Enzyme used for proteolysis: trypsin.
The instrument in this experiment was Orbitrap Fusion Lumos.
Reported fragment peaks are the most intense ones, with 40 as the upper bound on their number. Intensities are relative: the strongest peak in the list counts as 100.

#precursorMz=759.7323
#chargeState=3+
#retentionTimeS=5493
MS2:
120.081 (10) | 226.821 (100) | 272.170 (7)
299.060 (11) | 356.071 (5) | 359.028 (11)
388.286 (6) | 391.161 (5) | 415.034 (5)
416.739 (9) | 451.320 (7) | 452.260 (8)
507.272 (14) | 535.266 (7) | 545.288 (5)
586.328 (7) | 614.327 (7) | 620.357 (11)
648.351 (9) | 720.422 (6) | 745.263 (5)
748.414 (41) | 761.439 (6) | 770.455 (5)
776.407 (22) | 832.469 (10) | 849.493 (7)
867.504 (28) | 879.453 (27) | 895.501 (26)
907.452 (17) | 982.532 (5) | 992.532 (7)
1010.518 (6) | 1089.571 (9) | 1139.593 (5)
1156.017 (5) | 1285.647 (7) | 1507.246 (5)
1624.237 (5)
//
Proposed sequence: no peptide assigned